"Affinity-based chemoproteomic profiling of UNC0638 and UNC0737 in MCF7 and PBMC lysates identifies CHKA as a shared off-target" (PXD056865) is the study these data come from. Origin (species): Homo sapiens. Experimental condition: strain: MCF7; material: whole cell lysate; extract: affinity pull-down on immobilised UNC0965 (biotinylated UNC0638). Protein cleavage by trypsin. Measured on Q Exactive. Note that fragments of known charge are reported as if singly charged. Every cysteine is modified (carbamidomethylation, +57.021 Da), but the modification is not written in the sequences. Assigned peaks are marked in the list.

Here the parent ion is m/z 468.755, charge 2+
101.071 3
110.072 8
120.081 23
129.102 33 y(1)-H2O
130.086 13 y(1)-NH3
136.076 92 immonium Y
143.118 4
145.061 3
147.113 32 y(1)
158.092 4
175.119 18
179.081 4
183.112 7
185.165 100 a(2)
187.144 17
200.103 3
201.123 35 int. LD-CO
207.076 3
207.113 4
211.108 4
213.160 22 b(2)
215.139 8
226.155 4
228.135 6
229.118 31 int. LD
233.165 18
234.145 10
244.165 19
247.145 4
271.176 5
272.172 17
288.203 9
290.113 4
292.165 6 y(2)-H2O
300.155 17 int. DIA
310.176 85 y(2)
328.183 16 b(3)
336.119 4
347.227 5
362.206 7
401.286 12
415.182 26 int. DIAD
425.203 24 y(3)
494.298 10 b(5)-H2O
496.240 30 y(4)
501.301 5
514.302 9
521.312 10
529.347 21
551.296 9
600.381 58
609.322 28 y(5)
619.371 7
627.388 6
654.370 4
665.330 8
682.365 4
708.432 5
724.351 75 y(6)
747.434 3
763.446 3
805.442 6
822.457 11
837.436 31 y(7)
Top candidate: VLDIADYK
Confidence: confident, 99%
PTMs: none
Formula: C43H69N9O14
Theoretical neutral mass: 935.4964 Da
Matched intensity: 63%
Backbone bonds with an ion: 7 of 7
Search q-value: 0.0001
Protein: Grainyhead-like protein 2 homolog (GRHL2, Q6ISB3)
Location: 331-338
Organism: Homo sapiens
Observed mass: 935.495 Da